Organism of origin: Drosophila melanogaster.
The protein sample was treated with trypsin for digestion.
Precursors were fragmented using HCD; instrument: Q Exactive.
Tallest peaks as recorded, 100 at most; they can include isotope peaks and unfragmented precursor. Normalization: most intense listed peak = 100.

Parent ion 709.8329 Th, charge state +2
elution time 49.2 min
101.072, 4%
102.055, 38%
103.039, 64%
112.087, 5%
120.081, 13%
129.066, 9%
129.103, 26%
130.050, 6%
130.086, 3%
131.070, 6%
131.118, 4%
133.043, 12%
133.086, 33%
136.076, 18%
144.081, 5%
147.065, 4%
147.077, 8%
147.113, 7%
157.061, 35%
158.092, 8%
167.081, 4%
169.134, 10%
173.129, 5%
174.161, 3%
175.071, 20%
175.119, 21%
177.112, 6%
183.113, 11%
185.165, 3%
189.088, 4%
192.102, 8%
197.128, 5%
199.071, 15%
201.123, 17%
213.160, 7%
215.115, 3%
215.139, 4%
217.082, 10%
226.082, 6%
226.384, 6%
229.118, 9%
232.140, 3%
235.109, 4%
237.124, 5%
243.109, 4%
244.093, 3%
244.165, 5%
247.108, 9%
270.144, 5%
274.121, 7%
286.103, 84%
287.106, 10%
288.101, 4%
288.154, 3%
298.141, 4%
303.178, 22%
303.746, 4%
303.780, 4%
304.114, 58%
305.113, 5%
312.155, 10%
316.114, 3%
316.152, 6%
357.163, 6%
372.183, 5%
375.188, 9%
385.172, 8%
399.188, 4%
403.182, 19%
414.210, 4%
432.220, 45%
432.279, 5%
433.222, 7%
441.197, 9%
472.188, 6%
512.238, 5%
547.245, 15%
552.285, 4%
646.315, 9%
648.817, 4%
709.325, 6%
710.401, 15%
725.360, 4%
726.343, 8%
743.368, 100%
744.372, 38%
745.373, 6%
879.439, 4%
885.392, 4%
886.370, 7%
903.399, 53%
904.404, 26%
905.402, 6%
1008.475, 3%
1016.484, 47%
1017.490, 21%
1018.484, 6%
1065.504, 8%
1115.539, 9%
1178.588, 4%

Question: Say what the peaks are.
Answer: 175.119 y1 | 232.140 y2 | 303.178 y3 | 432.220 y4 | 547.245 y5 | 646.315 y6 | 743.368 y7 | 372.183 y7²⁺ | 903.399 y8 | 1016.484 y9 | 1115.539 y10 | 175.071 b2 | 304.114 b3 | 403.182 b4 | 158.092 y1-NH3 | 215.115 y2-NH3 | 414.210 y4-H2O | 725.360 y7-H2O | 726.343 y7-NH3 | 885.392 y8-H2O | 886.370 y8-NH3 | 157.061 b2-H2O | 286.103 b3-H2O | 385.172 b4-H2O | 147.077 a2 | 375.188 a4 | 101.072 internal AG-CO | 129.066 internal AG | 169.134 internal PV-CO | 185.165 internal VL-CO | 189.088 internal SE-CO | 197.128 internal PV | 199.071 internal SE-H2O | 201.123 internal EV-CO | 213.160 internal VL | 217.082 internal SE | 229.118 internal EV | 274.121 internal LC[Carbamidomethyl] | 298.141 internal SEV-H2O | 312.155 internal PVD | 316.114 internal DEA | 316.152 internal SEV | 441.197 internal PVDE | 472.188 internal C[Carbamidomethyl]PVD | 512.238 internal PVDEA | 102.055 immonium E | 112.087 immonium R-NH3 | 133.043 immonium C(cam) | 287.106 b3-H2O 13C | 433.222 y4 13C | 744.372 y7 13C | 745.373 y7 13C2 | 904.404 y8 13C | 905.402 y8 13C2 | 1017.490 y9 13C

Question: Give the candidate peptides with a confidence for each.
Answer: SSEVLC[Carbamidomethyl]PVDEAGR [high, 99%]